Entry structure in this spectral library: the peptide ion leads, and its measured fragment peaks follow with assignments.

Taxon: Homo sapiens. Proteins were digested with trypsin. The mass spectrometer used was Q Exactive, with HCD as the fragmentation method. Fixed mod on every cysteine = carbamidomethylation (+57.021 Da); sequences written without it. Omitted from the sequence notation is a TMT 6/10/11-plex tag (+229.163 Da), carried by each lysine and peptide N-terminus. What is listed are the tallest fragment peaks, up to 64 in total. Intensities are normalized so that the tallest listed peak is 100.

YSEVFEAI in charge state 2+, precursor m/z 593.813
[120.081,58.2] <imm(F)>
[132.102,18.6] <y1>
[136.076,1.5] <imm(Y)>
[155.081,1.8]
[157.134,8.6]
[167.055,1.8]
[173.092,3.1] <internal EA-CO>
[175.119,4.7]
[183.077,2.0] <internal EA-H2O>
[201.087,1.6] <internal EA>
[203.139,11.9] <y2>
[212.103,4.0]
[213.087,2.8]
[217.082,1.7] <internal SE>
[219.149,1.3]
[230.170,15.7] <intact tag>
[239.095,5.4]
[248.181,1.6]
[249.123,5.6] <internal FE-CO>
[260.092,1.5]
[268.978,2.3]
[277.118,12.1] <internal FE>
[284.124,1.4]
[285.010,13.6]
[299.062,6.2]
[303.020,2.6]
[325.187,2.8]
[344.213,1.9]
[344.976,1.4]
[355.070,8.3]
[365.239,6.1] <a1>
[376.275,3.2]
[393.234,12.2] <b1>
[418.995,3.0]
[431.245,5.5]
[452.270,2.7] <a2>
[462.255,1.9] <b2-H2O>
[480.266,12.7] <b2>
[516.342,1.5]
[528.335,2.6]
[544.330,8.5]
[563.302,1.5]
[581.314,17.6] <a3>
[591.297,4.4] <b3-H2O>
[608.306,3.3]
[609.308,100.0] <b3>
[630.358,2.2]
[641.419,3.7]
[642.423,3.9]
[662.372,3.0]
[680.382,17.2] <a4>
[690.368,2.4] <b4-H2O>
[707.380,3.0]
[708.377,85.8] <b4>
[727.410,10.2]
[756.409,10.8]
[799.452,1.2]
[811.459,1.4]
[827.449,16.5] <a5>
[838.541,1.3]
[840.493,1.2]
[855.445,31.9] <b5>
[956.493,5.2] <a6>
[984.488,12.9] <b6>
Probability correct: 99%

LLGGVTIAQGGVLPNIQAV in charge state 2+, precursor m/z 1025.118
[167.081,9.4]
[182.092,4.9]
[184.108,9.4] <internal PN-CO>
[186.088,3.5] <internal QG>
[200.103,8.9] <internal AQ>
[200.139,8.1] <internal NI-CO>
[211.144,3.6] <internal LP>
[212.103,100.0] <internal PN>
[228.134,5.7] <internal NI>
[230.170,21.3] <intact tag>
[242.150,14.5] <internal IQ>
[248.181,3.5]
[280.165,11.4]
[284.124,5.9]
[297.156,4.3]
[297.192,11.2]
[299.171,18.6] <y3-H2O>
[300.156,3.4] <y3-NH3>
[313.187,6.6] <internal IAQ>
[315.260,8.8] <a1>
[317.182,7.0] <y3>
[325.187,56.8] <internal LPN>
[342.214,10.2]
[343.254,28.8] <b1>
[356.192,5.0] <internal NIQ>
[376.275,3.7]
[376.747,11.0]
[385.751,3.8]
[410.277,6.2]
[425.251,4.5]
[428.343,3.5] <a2>
[433.289,17.1]
[436.219,7.5]
[438.271,5.3] <internal LPNI>
[442.294,6.5]
[453.246,21.8] <internal PNIQ>
[456.338,23.9] <b2>
[477.813,7.3]
[496.288,3.9]
[507.255,6.8]
[513.360,12.5] <b3>
[524.283,15.0] <internal PNIQA>
[570.347,4.8]
[570.387,24.6] <b4>
[570.854,7.9]
[641.364,11.6] <y6>
[641.454,19.6] <a5>
[669.450,45.9] <b5>
[726.463,6.5]
[752.487,19.4] <b6-H2O>
[770.498,70.3] <b6>
[855.588,10.1] <a7>
[865.571,20.1] <b7-H2O>
[883.581,44.9] <b7>
[954.619,44.6] <b8>
[971.647,6.3]
[1054.684,3.9] <a9>
[1082.676,20.9] <b9>
[1139.700,9.9] <b10>
[1179.696,3.3] <b11-NH3>
[1196.720,39.2] <b11>
[1267.794,12.3] <a12>
[1295.790,29.5] <b12>
[1408.871,12.3] <b13>
Probability correct: 99%

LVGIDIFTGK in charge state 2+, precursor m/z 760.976
[120.081,6.5] <imm(F)>
[136.076,5.8]
[143.118,1.1]
[159.092,3.5]
[173.150,3.6]
[175.119,4.0]
[175.157,2.4]
[176.160,3.9]
[183.113,1.2]
[186.153,4.0]
[188.160,5.5]
[201.124,3.4] <internal ID-CO>
[212.103,2.2]
[213.087,2.2]
[226.119,1.0]
[229.119,3.1] <internal ID>
[229.167,2.5]
[230.171,100.0] <intact tag>
[245.181,1.0]
[248.181,12.3]
[286.140,4.5] <internal GID>
[315.260,31.4] <a1>
[325.188,1.9]
[343.255,60.3] <b1>
[376.276,19.9] <y1>
[385.209,3.7] <internal VGID>
[391.288,1.1]
[414.328,6.1] <a2>
[433.298,21.6] <y2>
[442.323,19.9] <b2>
[489.360,1.0]
[492.336,1.2]
[499.345,23.3] <b3>
[516.336,1.0] <y3-H2O>
[529.323,1.0]
[534.346,20.4] <y3>
[584.435,6.6] <a4>
[612.430,8.4] <b4>
[642.406,3.9]
[656.421,3.9]
[678.398,1.9]
[681.415,21.3] <y4>
[727.456,39.6] <b5>
[752.478,1.0]
[755.488,2.2]
[765.434,2.3]
[794.499,16.8] <y5>
[812.555,1.6]
[840.541,8.8] <b6>
[841.469,1.1]
[856.476,2.2]
[909.525,11.5] <y6>
[987.610,5.6] <b7>
[1022.610,3.2] <y7>
[1079.629,13.6] <y8>
[1088.657,2.6] <b8>
[1100.603,2.7]
[1178.702,8.9] <y9>
[1291.789,2.1]
[1292.794,3.5]
[1362.819,7.2]
[1363.827,13.2]
[1365.830,8.5]
[1366.834,12.3]
Probability correct: 99%

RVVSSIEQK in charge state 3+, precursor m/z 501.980
[120.081,13.2]
[136.076,19.0]
[143.118,19.5]
[170.081,11.9]
[173.128,8.7]
[173.150,7.8]
[175.119,17.3]
[187.071,8.1]
[188.160,7.7]
[193.639,11.3] <b1 2+>
[198.076,21.7]
[230.170,100.0] <intact tag>
[240.098,7.3]
[242.186,14.5]
[248.181,92.0]
[270.181,9.9]
[291.173,9.0]
[299.673,7.4]
[307.179,7.9]
[322.226,11.3]
[336.224,9.3] <b4 2+>
[358.228,9.9]
[364.734,7.2]
[365.239,9.4]
[365.742,41.0]
[367.726,10.8]
[369.245,8.2]
[376.276,96.0] <y1>
[379.740,36.3] <b5 2+>
[381.723,16.3]
[398.240,8.3]
[422.284,31.2]
[433.297,9.9]
[436.255,41.0]
[436.283,8.8] <b6 2+>
[447.314,19.8]
[450.253,26.2]
[462.257,7.1]
[468.313,18.9] <b2-NH3>
[486.806,9.9]
[487.271,14.9]
[487.307,33.4] <y2-NH3>
[495.976,8.9] <prec-H2O 3+>
[496.638,7.7]
[504.334,46.3] <y2>
[517.799,7.2]
[518.349,14.6]
[536.305,17.3]
[567.381,13.5] <b3-NH3>
[615.367,17.6] <y3-H2O>
[633.377,47.5] <y3>
[654.414,16.6] <b4-NH3>
[673.876,16.0]
[674.403,18.7]
[674.908,21.9]
[723.437,15.0]
[730.479,12.8] <a5>
[740.459,8.1] <b5-H2O>
[741.445,19.2] <b5-NH3>
[758.474,19.6] <b5>
[843.565,13.7]
[972.605,9.5] <a7>
[1000.599,9.9] <b7>
[1189.634,7.3]
Probability correct: 99%

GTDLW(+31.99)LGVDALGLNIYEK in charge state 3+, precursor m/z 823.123
[120.081,54.0]
[136.076,8.2] <imm(Y)>
[171.113,18.6] <internal LG>
[175.119,12.0]
[200.139,11.7] <internal LN-CO>
[201.066,11.0]
[219.076,10.4]
[228.134,11.1] <internal LN>
[230.170,66.2] <intact tag>
[242.150,11.9] <internal ALG>
[244.093,12.4]
[248.181,10.1]
[255.145,9.6]
[272.124,11.8] <internal GVD>
[272.172,8.9]
[328.184,19.0]
[343.254,10.7]
[357.177,22.2] <internal DALG>
[359.202,13.1]
[376.276,58.8] <y1>
[377.718,8.7]
[385.208,26.2] <internal LGVD>
[398.240,8.2] <internal LGLN>
[408.707,9.3]
[451.252,29.2]
[456.338,13.0]
[465.248,9.3]
[474.255,11.3]
[487.272,15.3]
[493.762,14.3]
[502.766,11.0]
[503.267,96.6] <b3>
[505.319,44.3] <y2>
[507.796,11.4]
[558.309,36.4]
[569.420,9.7]
[609.335,11.7]
[616.351,100.0] <b4>
[626.362,88.2]
[668.382,96.7] <y3>
[698.467,20.2]
[725.431,25.5]
[754.430,81.1]
[781.466,26.2] <y4>
[816.409,36.9] <b5-H2O>
[834.420,97.0] <b5>
[838.514,17.3]
[873.504,13.1]
[895.508,25.0] <y5>
[901.499,97.4]
[926.576,28.2]
[939.562,10.9]
[947.504,25.8] <b6>
[986.506,9.4] <b7-H2O>
[1004.525,37.2] <b7>
[1014.583,50.0]
[1026.597,15.7]
[1065.615,31.5] <y7>
[1097.628,13.4]
[1103.594,10.2] <b8>
[1127.667,18.4]
[1212.660,13.7]
[1218.618,23.4] <b9>
[1289.654,13.7] <b10>
Probability correct: 90%

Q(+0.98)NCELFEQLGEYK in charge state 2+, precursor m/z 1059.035
[120.081,3.8] <imm(F)>
[136.076,3.4] <imm(Y)>
[138.055,11.9]
[168.066,4.8]
[173.150,6.8]
[176.160,6.9]
[186.153,6.1]
[188.160,7.4]
[204.087,4.7]
[229.167,4.8]
[230.170,100.0] <intact tag>
[248.181,8.4]
[275.081,6.1] <internal NC>
[331.218,19.3] <a1>
[359.213,32.3] <b1>
[376.238,4.5]
[376.276,50.6] <y1>
[403.165,4.7] <internal CEL>
[404.124,6.6] <internal NCE>
[445.262,7.0] <a2>
[473.256,19.8] <b2>
[539.340,53.4] <y2>
[542.278,4.7]
[605.293,19.9] <a3>
[633.287,17.8] <b3>
[668.384,13.9] <y3>
[725.404,53.7] <y4>
[734.335,30.1] <a4>
[761.327,3.2]
[762.330,68.0] <b4>
[838.489,24.9] <y5>
[847.419,15.6] <a5>
[875.414,52.1] <b5>
[948.536,4.3] <y6-H2O>
[949.523,8.8] <y6-NH3>
[966.546,16.8] <y6>
[994.487,11.5] <a6>
[1022.484,36.0] <b6>
[1050.027,9.0] <prec-H2O 2+>
[1050.525,20.7] <prec-NH3 2+>
[1077.581,5.5] <y7-H2O>
[1095.588,17.6] <y7>
[1123.531,6.8] <a7>
[1151.528,38.6] <b7>
[1168.547,9.5]
[1242.657,21.8] <y8>
[1251.590,6.6] <a8>
[1279.584,27.6] <b8>
[1355.741,10.7] <y9>
[1364.675,3.6] <a9>
[1392.667,14.3] <b9>
[1449.693,7.3] <b10>
[1550.744,3.5] <a11>
[1578.731,10.7] <b11>
[1644.813,3.7] <y11>
[1741.804,3.6] <b12>
[1742.814,4.7] <b12 13C>
[1758.871,4.6] <y12>
[1759.831,2.2]
[1942.915,4.9]
[1944.932,4.3]
[1958.936,5.1]
[1959.945,16.4]
[1962.949,14.9]
Probability correct: 98%